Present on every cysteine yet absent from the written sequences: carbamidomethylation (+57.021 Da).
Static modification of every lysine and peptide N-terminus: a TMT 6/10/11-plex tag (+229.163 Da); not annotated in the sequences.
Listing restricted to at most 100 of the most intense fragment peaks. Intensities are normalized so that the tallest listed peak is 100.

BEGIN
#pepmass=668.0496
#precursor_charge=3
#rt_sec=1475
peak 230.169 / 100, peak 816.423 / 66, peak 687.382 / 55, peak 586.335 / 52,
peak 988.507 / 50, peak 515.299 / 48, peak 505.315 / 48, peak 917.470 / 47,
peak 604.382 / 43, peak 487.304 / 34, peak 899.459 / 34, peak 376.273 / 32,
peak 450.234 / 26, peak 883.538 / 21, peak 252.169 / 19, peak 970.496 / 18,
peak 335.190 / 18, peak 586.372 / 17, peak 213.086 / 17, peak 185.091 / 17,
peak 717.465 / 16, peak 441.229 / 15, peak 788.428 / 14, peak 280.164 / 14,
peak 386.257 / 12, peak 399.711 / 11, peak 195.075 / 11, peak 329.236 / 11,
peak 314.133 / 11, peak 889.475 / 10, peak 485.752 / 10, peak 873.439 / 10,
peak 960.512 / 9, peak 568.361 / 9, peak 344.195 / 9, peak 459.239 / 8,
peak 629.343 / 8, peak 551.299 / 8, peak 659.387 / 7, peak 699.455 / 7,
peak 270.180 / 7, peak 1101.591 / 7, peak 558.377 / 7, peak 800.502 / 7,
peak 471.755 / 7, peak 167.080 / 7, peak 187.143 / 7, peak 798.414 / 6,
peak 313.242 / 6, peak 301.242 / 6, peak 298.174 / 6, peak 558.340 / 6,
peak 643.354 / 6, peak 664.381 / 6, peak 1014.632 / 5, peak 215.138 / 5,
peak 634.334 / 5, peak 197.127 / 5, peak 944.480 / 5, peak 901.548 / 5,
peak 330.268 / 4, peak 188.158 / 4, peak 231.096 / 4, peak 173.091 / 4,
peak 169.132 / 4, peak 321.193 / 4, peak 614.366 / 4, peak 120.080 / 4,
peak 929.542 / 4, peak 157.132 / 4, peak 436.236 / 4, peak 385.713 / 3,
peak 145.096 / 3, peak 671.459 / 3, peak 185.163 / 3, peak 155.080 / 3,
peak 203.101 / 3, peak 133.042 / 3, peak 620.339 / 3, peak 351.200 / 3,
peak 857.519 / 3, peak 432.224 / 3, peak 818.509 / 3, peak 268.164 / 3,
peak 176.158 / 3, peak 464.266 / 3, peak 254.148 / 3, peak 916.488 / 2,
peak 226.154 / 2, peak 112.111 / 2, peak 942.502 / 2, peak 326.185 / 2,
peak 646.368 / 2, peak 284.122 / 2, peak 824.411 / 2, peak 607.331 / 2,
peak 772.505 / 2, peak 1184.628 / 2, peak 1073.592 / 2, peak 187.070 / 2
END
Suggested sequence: VGEATETALT(-18.01)TLVEK, 65%; alternatively VGEATETALTT(-18.01)LVEK, 25%
Measured neutral mass: 2001.127 Da
Assigned peaks, taking the likeliest candidate:
mz,ion
145.096,int(AT-CO)
155.080,int(AT-H2O)
167.080,int(T(-18.01)T-H2O)
169.132,int(LT(-18.01)-CO)
173.091,int(AT)
185.091,int(T(-18.01)T)
187.070,int(GE)
187.143,int(TL-CO)
197.127,int(LT(-18.01))
203.101,int(TE-CO)
213.086,int(TE-H2O)
215.138,int(TL)
230.169,cleaved tag
231.096,int(TE)
268.164,int(ALT(-18.01))
280.164,int(LT(-18.01)T-H2O)
298.174,int(LT(-18.01)T)
301.242,a1
329.236,b1
376.273,y1
386.257,b2
487.304,a3
505.315,y2
515.299,b3
558.340,a4
586.335,b4
586.372,y3-H2O
604.382,y3
659.387,a5
687.382,b5
699.455,y4-H2O
717.465,y4
788.428,a6
798.414,b6-H2O
800.502,y5-H2O
816.423,b6
818.509,y5
883.538,y6-H2O
889.475,a7
899.459,b7-H2O
901.548,y6
917.470,b7
960.512,a8
970.496,b8-H2O
988.507,b8
1014.632,y7
1073.592,a9
1101.591,b9
1184.628,b10

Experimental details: Cleavage enzyme: trypsin. The spectra were recorded with HCD fragmentation.